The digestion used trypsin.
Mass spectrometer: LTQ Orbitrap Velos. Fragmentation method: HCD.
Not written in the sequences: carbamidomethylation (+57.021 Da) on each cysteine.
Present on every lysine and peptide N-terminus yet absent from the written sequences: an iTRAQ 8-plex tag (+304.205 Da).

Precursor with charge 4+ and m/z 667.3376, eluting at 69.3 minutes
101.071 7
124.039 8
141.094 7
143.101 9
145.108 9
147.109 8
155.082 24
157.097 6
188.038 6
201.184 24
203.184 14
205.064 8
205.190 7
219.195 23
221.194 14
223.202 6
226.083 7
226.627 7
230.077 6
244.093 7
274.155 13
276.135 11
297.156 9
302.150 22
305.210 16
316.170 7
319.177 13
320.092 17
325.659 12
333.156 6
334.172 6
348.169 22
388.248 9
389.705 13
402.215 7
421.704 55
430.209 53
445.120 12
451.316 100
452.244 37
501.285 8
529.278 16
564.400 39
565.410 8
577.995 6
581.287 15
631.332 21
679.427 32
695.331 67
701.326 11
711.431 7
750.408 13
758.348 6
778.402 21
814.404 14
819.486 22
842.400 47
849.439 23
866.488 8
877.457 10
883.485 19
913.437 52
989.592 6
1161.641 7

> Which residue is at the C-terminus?
Lysine, i.e. K.

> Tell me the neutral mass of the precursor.
With 1.00728 as the proton mass, (m/z − 1.00728) × 4 = 2665.321 Da.

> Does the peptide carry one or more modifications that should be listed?
Yes. Modification list: oxidation on M1 and oxidation on M16.

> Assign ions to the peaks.
451.32 = y1 +K, 564.40 = y2 +L, 679.43 = y3 +D, 883.49 = y5 +GM(+15.99), 877.46 = y14^2, 452.24 = b1 +M(+15.99), 581.29 = b2 +E, 695.33 = b3 +N, 842.40 = b4 +F, 913.44 = b5 +A, 819.49 = y5-CH4SO, 989.59 = y7-CH4SO, 1161.64 = y9-CH4SO, 631.33 = b3-CH4SO, 778.40 = b4-CH4SO, 849.44 = b5-CH4SO, 814.40 = a4, 230.08 = internal-GDG, 302.15 = internal-PGF, 316.17 = internal-FAP, 320.09 = internal-GM(+15.99)D, 333.16 = internal-NFA, 430.21 = internal-NFAP, 529.28 = internal-PGFQV, 101.07 = immonium Q, 305.21 = whole tag, 565.41 = y2+i

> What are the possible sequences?
#1 M(+15.99)ENFAPGFQVGDGIGM(+15.99)DLK, 99%